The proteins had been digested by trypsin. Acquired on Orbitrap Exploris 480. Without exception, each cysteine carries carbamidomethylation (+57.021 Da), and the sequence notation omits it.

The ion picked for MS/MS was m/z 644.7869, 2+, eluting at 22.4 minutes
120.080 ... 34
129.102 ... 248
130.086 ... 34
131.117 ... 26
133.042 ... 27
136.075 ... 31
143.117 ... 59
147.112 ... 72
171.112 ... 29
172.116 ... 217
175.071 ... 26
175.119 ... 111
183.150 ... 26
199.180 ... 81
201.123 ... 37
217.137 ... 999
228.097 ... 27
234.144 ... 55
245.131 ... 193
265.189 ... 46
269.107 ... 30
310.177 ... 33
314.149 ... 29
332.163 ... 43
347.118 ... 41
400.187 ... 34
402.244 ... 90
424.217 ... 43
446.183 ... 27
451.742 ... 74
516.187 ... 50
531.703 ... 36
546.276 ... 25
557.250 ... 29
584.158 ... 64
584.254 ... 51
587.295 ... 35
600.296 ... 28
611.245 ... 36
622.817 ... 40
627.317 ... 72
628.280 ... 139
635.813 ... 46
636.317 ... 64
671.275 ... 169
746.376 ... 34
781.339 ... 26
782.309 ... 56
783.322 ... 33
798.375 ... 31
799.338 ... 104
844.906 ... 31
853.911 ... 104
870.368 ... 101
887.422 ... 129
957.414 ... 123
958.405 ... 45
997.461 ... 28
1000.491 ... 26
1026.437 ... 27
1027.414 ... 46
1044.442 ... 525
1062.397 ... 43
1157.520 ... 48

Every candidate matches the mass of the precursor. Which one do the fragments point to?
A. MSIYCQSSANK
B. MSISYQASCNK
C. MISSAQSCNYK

C, which is MISSAQSCNYK. A count of matched b and y ions gives 5 for A, 5 for B and 12 for C.

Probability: 99%
Ion assignments: 217.137 (a2), 1044.442 (y9), 129.102 (y1-18), 245.131 (b2), 671.275 (y5), 957.414 (y8), 799.338 (y6), 870.368 (y7), 147.112 (y1), 782.309 (y6-17), 584.254 (y4), 1157.520 (y10), 1027.414 (y9-17), 424.217 (y3), 332.163 (b3), 201.123 (int. IS), 130.086 (y1-17), 310.177 (y2), 136.075 (Y immonium), 314.149 (b3-18), 133.042 (C(cam) immonium), 1026.437 (y9-18), 175.071 (int. SS), 781.339 (y6-18)